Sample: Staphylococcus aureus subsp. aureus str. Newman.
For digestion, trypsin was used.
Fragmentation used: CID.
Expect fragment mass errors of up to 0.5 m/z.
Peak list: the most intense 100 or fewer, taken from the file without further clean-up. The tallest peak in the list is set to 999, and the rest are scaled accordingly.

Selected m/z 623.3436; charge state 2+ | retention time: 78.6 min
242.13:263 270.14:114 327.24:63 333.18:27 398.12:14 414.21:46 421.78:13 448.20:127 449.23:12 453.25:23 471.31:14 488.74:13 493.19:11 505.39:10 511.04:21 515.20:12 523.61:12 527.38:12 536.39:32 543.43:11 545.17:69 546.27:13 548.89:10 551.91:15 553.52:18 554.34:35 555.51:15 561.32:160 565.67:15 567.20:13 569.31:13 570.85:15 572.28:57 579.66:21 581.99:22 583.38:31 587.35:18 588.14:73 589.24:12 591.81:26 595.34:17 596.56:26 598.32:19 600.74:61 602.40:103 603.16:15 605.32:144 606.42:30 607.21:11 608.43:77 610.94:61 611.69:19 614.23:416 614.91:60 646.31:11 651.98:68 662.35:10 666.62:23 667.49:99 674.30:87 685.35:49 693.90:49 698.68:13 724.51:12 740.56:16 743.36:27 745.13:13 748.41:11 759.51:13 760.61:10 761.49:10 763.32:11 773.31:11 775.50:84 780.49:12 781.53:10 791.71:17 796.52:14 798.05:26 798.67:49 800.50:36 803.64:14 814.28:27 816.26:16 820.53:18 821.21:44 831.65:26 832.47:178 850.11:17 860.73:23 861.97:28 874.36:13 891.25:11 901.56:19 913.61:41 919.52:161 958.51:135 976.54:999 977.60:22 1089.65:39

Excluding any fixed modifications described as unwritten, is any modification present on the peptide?
Yep: carbamidomethylation on the N-terminus.

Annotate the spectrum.
333.18 = y3 +SAR, 448.20 = y4 +D, 561.32 = y5 +L, 674.30 = y6 +I, 775.50 = y7 +T, 832.47 = y8 +G, 919.52 = y9 +S, 976.54 = y10 +G, 1089.65 = y11 +I, 270.14 = b2 +[+57.0215]-VI, 327.24 = b3 +G, 414.21 = b4 +S, 572.28 = b6 +GT, 685.35 = b7 +I, 913.61 = b9 +LD, 958.51 = y10-H2O, 453.25 = b5-H2O, 554.34 = b6-H2O, 667.49 = b7-H2O, 242.13 = a2, 614.23 = precursor-H2O++, 449.23 = y4 iso1, 555.51 = b6-H2O iso1, 977.60 = y10 iso1

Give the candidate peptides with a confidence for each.
#1 [+57.0215]-VIGSGTILDSAR (fairly confident, 85%)
#2 another sequence or form (doubtful, 15%)

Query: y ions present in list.
y3, y4, y5, y6, y7, y8, y9, y10 and y11.

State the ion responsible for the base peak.
Peak m/z 976.54 -> y10: the last 10 residues (GSGTILDSAR), charge 1+.

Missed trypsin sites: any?
None.

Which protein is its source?
L-lactate dehydrogenase 1 (ldh1, A6QDL6), residues 144 to 155.